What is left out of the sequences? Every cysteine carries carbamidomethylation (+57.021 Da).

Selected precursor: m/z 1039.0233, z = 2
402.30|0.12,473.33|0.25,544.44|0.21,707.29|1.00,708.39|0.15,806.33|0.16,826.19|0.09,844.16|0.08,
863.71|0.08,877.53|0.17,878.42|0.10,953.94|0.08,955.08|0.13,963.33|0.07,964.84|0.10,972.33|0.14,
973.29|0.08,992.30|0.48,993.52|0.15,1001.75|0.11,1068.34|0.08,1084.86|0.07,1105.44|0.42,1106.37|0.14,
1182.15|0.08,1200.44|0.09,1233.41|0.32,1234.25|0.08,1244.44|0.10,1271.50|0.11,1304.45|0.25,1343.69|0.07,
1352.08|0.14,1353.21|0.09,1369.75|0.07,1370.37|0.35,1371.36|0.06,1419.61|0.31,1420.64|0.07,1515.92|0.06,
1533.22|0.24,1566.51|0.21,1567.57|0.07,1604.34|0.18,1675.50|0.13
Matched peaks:
402.30,y3+ +INR
473.33,y4+ +A
707.29,y6+ +YA
806.33,y7+ +V
877.53,y8+ +A
992.30,y9+ +D
1105.44,y10+ +L
1233.41,y11+ +Q
1304.45,y12+ +A
1419.61,y13+ +D
1566.51,y14+ +F
844.16,b7+
972.33,b8+ +Q
1200.44,b10+ +LD
1271.50,b11+ +A
1370.37,b12+ +V
1675.50,b15+ +YAA
826.19,b7-H2O+
1068.34,b9-NH3+
544.44,y5+ or y10-H2O++
708.39,y6+ M+1
878.42,y8+ M+1
973.29,b8+ M+1
1106.37,y10+ M+1
1234.25,y11+ M+1
1371.36,b12+ M+1
1420.64,y13+ M+1
1567.57,y14+ M+1
Peptide matches:
- YFSLFDAQLDAVYAAINR (very strong)
Formula: C97H141N23O28
Monoisotopic mass: 2076.0316 Da
Share of listed intensity explained: 76%
Measured neutral mass: 2076.032 Da
Order not fixed by the main ion series: Y1-L4, Y13-A14, I16-R18

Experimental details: Species: Oryza sativa. Experimental condition: material: undifferentiated cultured cells; extract: tryptic digest. The proteins were cleaved with trypsin. For these measurements the instrument was LTQ Orbitrap. Low-resolution MS/MS; allow 0.5 m/z on fragment masses.